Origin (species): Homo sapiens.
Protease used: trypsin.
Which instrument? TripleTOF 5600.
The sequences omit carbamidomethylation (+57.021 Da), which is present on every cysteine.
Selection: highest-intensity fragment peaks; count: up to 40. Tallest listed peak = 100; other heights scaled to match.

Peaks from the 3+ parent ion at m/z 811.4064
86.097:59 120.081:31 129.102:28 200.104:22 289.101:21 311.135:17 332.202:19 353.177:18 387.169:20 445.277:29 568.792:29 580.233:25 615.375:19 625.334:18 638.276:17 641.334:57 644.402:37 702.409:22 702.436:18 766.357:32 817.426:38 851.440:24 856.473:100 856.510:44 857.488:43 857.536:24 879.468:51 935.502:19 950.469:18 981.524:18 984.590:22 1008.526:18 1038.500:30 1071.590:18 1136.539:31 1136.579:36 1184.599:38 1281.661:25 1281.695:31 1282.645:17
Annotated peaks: 445.277 (y4), 615.375 (y6 +GL), 702.409 (y7 +S), 817.426 (y8 +D), 1184.599 (y11 +GFY), 1281.661 (y12 +P), 641.334 (y12^2), 129.102 (y1-18), 86.097 (imm L/I), 120.081 (imm F)
Candidate peptides:
1. VLCQGFAFDIPGFYDSGLLQGK - strong
PTMs: only the fixed ones; Formula: C113H166N26O32S; Theoretical neutral mass: 2431.1882 Da; Precursor mass error: +3.8 ppm; Matched intensity: 29%; Bonds covered: 6 of 21; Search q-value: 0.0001; Species: Homo sapiens; Residues the ladder does not order: V1-I10, G12-Y14, G17-L18, L19-K22